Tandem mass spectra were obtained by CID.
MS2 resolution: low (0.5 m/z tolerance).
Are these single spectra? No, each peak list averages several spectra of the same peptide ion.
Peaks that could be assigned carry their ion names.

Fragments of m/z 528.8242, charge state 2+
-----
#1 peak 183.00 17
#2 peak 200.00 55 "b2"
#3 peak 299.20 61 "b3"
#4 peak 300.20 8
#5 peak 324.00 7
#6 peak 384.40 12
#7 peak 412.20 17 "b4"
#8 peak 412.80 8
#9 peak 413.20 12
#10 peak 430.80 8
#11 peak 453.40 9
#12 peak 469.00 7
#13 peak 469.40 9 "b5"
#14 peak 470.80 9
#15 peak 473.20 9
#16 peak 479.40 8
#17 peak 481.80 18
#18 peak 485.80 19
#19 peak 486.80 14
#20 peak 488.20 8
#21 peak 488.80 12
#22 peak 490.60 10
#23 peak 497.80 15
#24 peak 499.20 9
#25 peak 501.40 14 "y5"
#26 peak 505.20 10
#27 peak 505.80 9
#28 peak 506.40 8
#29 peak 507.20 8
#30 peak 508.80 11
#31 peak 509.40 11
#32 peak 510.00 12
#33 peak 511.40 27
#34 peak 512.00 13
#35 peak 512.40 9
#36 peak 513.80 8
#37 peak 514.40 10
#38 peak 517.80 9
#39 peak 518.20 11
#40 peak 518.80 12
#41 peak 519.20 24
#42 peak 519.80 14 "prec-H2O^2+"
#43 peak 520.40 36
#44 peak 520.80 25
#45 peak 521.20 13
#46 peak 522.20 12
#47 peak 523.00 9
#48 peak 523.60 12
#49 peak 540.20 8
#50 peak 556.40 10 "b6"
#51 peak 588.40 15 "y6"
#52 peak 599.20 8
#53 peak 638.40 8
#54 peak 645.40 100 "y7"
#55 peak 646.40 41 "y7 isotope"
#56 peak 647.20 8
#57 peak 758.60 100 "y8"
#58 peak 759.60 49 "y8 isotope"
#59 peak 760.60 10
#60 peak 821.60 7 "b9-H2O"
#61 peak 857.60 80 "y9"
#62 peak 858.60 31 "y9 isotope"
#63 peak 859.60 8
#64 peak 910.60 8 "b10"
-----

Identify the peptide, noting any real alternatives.
AQVLGSGLLAK
Confidence in the match: 0.99

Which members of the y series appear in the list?
y5, y6, y7, y8 and y9.

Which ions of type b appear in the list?
b2, b3, b4, b5, b6 and b10.

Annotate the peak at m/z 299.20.
The peak at m/z 299.20 is the ion b3, which here means the first 3 residues (AQV), charge 1+.

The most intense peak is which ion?
The identity of the m/z 645.40 peak is y7: the last 7 residues (GSGLLAK), charge 1+.